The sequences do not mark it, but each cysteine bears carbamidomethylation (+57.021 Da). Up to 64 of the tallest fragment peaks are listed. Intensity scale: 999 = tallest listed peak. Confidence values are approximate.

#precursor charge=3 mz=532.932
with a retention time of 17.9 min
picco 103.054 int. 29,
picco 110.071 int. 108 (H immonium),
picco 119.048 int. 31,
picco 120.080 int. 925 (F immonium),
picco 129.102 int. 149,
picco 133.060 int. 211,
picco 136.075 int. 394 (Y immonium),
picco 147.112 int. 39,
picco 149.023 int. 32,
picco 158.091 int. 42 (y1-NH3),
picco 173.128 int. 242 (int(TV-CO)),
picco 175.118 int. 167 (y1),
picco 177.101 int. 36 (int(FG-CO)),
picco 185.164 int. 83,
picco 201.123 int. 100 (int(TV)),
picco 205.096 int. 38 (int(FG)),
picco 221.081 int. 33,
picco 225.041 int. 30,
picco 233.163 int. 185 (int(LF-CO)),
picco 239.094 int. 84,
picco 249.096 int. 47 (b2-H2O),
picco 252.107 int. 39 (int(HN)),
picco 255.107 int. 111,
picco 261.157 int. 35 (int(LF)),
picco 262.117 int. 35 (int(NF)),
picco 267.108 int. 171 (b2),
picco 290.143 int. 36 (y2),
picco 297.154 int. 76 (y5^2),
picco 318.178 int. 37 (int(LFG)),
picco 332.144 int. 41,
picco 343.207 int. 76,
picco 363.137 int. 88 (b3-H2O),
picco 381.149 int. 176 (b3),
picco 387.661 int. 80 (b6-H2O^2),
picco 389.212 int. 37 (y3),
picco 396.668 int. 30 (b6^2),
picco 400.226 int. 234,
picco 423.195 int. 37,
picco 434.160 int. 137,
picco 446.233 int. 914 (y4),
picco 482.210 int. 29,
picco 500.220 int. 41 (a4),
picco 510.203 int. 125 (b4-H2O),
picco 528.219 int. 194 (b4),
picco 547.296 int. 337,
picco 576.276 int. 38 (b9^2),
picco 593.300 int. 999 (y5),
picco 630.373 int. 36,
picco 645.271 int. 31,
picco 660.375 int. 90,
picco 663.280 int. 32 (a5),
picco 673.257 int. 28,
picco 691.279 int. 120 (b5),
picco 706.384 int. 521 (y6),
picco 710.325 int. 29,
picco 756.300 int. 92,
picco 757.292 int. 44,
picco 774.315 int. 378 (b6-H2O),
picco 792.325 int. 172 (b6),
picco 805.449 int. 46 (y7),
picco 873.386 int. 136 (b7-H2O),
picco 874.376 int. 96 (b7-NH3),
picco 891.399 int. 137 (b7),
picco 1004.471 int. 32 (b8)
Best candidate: EHNFYTVLFGVS(fo)R, probability 0.90
Modifications: formylation on S12
Theoretical neutral mass: 1595.7732 Da
Matched intensity: 77%
Backbone bonds with an ion: 11 of 12
Protein: Citrate synthase, mitochondrial (cs, Q553V1)
Protein's organism: Dictyostelium discoideum
Order not shown by the fragments: E1-H2

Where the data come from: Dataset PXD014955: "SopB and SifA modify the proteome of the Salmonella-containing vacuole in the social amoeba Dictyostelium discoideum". The study's record names Dictyostelium discoideum and Salmonella enterica subsp. enterica serovar Typhimurium str. 14028S. The sample: fraction: gel slice 6. The proteins underwent trypsin digestion. How were the spectra acquired? On Q Exactive, using HCD.